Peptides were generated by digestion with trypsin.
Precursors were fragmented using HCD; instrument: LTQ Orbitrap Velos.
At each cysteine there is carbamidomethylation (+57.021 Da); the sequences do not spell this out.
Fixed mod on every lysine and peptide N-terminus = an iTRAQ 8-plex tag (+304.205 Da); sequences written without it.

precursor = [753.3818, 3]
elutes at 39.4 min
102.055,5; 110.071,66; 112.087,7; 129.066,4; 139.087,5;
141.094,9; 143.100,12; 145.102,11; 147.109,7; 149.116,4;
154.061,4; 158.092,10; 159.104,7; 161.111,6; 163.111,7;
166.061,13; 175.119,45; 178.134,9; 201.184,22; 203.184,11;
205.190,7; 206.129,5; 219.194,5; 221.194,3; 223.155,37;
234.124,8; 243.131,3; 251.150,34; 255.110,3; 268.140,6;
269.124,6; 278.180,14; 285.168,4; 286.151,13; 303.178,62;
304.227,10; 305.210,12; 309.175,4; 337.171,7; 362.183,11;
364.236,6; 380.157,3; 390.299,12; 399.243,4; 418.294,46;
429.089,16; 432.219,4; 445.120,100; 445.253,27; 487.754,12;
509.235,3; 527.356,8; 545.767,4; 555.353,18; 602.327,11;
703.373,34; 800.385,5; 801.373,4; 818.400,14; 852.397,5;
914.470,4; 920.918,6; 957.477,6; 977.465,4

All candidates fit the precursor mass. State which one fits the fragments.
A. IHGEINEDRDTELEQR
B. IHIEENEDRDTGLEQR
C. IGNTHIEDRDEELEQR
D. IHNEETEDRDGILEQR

Candidate B: IHIEENEDRDTGLEQR. How many b and y ions does each candidate match? 8 for A, 13 for B, 5 for C and 8 for D.

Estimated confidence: secure
Ions assigned: 102.055 = imm E; 110.071 = imm H; 112.087 = imm R-NH3; 158.092 = y1-NH3; 175.119 = y1; 223.155 = int(HI-CO); 243.131 = int(IE); 251.150 = int(HI); 278.180 = b2²⁺; 285.168 = y2-H2O; 286.151 = y2-NH3; 303.178 = y2; 305.210 = whole tag; 390.299 = a1; 399.243 = b4²⁺; 418.294 = b1; 432.219 = y3; 487.754 = y8²⁺; 509.235 = int(HIEE); 527.356 = a2; 555.353 = b2; 602.327 = y5; 703.373 = y6; 800.385 = y7-H2O; 801.373 = y7-NH3; 818.400 = y7; 852.397 = y14²⁺; 920.918 = y15²⁺; 957.477 = y8-NH3